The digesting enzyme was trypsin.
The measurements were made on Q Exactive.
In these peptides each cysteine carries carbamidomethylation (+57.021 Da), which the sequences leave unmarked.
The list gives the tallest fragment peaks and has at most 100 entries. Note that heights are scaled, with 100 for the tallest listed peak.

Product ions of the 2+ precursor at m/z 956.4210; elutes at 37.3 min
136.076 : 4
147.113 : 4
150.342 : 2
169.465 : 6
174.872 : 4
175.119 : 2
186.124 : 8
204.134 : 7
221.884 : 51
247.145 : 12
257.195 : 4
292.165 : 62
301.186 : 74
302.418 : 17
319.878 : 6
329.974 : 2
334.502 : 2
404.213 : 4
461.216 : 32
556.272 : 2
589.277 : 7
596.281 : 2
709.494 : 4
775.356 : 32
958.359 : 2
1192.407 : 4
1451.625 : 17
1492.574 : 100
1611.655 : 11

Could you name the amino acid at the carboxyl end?
K, lysine.

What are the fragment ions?
147.11: y1 | 204.13: y2 | 301.19: y3 | 461.22: y4 | 589.28: y5 | 775.36: y6 | 1492.57: y12 | 292.17: b2 | 1451.63: b11 | 1611.66: b12 | 186.12: y2-H2O | 257.20: internal KK | 136.08: Imm-Y

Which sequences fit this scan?
YKKPECQ[+0.9840]SDWQCPGK [90%]

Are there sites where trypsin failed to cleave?
Yes: after K2 (1 in all).

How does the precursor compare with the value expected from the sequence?
By calculation the m/z is 956.4218, which means an error of -0.9 ppm.